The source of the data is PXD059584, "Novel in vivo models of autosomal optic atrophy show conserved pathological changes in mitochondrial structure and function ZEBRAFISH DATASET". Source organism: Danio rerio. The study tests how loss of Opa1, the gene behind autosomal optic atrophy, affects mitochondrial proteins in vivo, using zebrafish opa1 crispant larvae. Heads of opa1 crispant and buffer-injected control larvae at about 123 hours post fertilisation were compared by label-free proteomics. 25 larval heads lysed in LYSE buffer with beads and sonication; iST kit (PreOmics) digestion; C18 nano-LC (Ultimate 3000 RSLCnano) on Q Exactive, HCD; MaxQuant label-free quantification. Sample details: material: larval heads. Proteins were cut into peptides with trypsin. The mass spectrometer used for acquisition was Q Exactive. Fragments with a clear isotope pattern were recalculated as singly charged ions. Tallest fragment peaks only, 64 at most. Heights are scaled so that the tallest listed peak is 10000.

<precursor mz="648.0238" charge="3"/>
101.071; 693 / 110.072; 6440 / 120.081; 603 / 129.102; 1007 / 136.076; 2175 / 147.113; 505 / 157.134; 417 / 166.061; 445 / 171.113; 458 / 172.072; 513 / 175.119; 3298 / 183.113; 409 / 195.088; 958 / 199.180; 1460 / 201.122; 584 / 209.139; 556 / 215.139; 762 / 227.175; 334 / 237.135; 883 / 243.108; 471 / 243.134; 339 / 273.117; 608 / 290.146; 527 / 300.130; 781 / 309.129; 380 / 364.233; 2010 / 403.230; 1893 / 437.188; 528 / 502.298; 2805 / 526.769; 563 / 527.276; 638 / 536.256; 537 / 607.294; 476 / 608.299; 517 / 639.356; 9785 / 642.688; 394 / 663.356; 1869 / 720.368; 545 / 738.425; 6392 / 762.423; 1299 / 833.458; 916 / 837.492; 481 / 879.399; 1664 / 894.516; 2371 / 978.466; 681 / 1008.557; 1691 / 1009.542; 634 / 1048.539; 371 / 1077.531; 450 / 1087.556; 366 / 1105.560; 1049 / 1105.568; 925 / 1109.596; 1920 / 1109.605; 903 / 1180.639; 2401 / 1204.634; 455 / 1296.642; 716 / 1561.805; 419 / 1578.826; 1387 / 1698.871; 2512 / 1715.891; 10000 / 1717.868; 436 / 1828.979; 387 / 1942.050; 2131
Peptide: IIHGNQVATNGVVHVIDR
How sure: high
Could also be: -
Mods: none; Calculated monoisotopic mass: 1941.0544 Da; Precursor error: -2.5 ppm; Backbone bonds with an ion: 15 of 17; Neutral mass: 1941.050 Da
Peak labels: immonium Q 101.07, immonium H 110.07, VA internal 171.11, GN internal 172.07, y1 175.12, HG internal 195.09, a2 199.18, VH-CO internal 209.14, b2 227.18, VH internal 237.14, NQ internal 243.11, y2-NH3 273.12, y2 290.15, GNQ internal 300.13, HGN internal 309.13, b3 364.23, y3 403.23, HGNQ internal 437.19, y4 502.30, y5 639.36, b6 663.36, y6 738.43, b7 762.42, b8 833.46, y7 837.49, y8 894.52, y9 1008.56, b11-H2O 1087.56, b11 1105.57, y10 1109.61, y11 1180.64, b12 1204.63, y15-NH3 1561.81, y15 1578.83, y16-NH3 1698.87, y16 1715.89, y17 1828.98, prec 1942.05